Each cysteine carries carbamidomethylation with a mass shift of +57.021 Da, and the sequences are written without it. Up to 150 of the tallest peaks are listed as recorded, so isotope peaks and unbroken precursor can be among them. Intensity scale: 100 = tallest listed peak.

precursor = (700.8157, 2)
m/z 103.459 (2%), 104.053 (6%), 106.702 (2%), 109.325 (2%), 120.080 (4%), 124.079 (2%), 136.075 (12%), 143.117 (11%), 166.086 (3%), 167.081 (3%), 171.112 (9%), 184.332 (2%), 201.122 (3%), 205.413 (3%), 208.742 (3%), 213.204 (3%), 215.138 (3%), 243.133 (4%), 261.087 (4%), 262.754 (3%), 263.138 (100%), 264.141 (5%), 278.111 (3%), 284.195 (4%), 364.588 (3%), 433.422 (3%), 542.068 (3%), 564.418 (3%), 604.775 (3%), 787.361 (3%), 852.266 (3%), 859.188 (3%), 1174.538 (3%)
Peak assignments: y1 +F (166.086), y2 +P (263.138), b2 +AV (171.112), b3 +I (284.195), b7 (787.361), a2 (143.117), int(IE-CO) (215.138), int(IE) (243.133), int(EM) (261.087), int(NY) (278.111), imm. M (104.053), imm. F (120.080), imm. Y (136.075), y2+i (264.141)
Possible identities:
* AVIEMENYGMPF - medium, 70%
Observed mass: 1399.617 Da

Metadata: Sample from Brugia malayi. Sample details: material: whole worms; time: adult female; treatment: PNGase F deglycosylation in 18O water; extract: total tryptic peptides (no enrichment). Peptides were produced with trypsin as the protease. MS2 spectra: HCD, acquired on Q Exactive.